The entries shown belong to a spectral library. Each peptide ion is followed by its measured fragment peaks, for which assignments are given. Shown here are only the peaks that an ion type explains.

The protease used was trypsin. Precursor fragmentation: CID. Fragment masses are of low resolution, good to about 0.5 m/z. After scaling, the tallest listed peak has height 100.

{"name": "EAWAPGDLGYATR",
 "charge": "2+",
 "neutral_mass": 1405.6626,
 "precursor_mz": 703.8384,
 "peakList": [[369.00, 25.0, "b3-H2O"], [369.92, 5.0, "b3-H2O isotope"], [387.03, 13.1, "b3"], [439.96, 19.3, "b4-H2O"], [458.05, 33.5, "b4"], [459.04, 11.0, "b4 isotope"], [475.15, 14.0, "y9 2+"], [567.13, 6.8, "y5"], [694.51, 11.1, "precursor-H2O 2+"], [949.17, 100.0, "y9"], [950.17, 64.2, "y9 isotope"], [1020.16, 16.7, "y10"], [1021.20, 11.1, "y10 isotope"]]}
Certainty: 0.99

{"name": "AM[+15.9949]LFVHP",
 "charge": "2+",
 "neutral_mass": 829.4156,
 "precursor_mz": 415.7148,
 "peakList": [[218.96, 32.2, "b2"], [253.05, 12.8, "y2"], [332.04, 29.7, "b3"], [352.07, 12.6, "y3"], [380.19, 23.1, "y6 2+"], [407.53, 59.7, "precursor-NH3 2+"], [499.11, 33.9, "y4"], [612.14, 100.0, "y5"], [613.09, 45.8, "y5 isotope"], [715.15, 18.4, "b6"]]}
Certainty: 0.99